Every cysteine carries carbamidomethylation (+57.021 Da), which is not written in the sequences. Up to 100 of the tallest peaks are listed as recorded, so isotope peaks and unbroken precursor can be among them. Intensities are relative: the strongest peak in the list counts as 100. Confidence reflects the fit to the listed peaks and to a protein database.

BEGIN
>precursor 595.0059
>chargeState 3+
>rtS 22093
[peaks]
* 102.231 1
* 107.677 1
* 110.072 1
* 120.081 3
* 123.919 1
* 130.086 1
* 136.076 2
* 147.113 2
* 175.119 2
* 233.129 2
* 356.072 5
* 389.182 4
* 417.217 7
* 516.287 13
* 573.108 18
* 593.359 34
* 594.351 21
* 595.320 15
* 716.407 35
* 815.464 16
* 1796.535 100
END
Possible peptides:
1. EQLLLEELVSLVNQR, 90%
Molecular formula: C78H135N21O26 | Theoretical neutral mass: 1781.9887 Da | Bond coverage: 5 of 14 | From protein: EH domain-binding protein 1-like protein 1 (EHBP1L1, Q8N3D4) | Protein positions: 1464-1478 | Organism: Homo sapiens | Precursor neutral mass: 1781.996 Da
Fragment ions: 175.119 [y1], 417.217 [y3], 516.287 [y4], 716.407 [y6], 815.464 [y7]

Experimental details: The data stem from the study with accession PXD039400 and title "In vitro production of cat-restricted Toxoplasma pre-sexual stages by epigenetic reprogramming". The study's record names Homo sapiens and Toxoplasma gondii RH. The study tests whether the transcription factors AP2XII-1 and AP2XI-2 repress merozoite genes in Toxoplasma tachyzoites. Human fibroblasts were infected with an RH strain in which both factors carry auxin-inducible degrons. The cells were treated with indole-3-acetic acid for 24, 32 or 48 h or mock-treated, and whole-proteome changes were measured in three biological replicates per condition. The sample: strain: RH AP2XII-1 mAID / AP2XI-2 mAID; material: infected human foreskin fibroblast cells; genotype: AP2XII-1 and AP2XI-2 conditional double knockdown (auxin-inducible degron); treatment: indole-3-acetic acid (AP2 depletion); time: 48 h; medium: DMEM with 10% fetal bovine serum. Proteolytic enzyme: trypsin. Recorded on Q Exactive HF.